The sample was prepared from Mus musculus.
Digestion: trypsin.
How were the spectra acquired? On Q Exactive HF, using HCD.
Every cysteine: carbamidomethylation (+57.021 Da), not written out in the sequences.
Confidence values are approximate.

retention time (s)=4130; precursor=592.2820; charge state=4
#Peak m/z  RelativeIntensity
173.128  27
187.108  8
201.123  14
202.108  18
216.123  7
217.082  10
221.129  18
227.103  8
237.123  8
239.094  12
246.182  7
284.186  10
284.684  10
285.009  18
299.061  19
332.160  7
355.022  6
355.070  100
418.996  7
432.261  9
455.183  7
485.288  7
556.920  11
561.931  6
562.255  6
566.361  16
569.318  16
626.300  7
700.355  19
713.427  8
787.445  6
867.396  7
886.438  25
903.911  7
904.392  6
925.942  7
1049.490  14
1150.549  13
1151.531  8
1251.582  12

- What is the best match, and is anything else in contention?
  1. LSCKASGYTFTTYWMHWVK (very strong)

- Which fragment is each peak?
  y2 at 246.18 | y3 at 432.26 | y4 at 569.32 | y5 at 700.36 | y6 at 886.44 | y7 at 1049.49 | y8 at 1150.55 | y9 at 1251.58 | y9^2 at 626.30 | y14^2 at 903.91 | b2 at 201.12 | b8 at 867.40 | a2 at 173.13 | int. WMH at 455.18

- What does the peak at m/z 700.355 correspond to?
  The peak at m/z 700.355 is y5: the last 5 residues (MHWVK), charge 1+.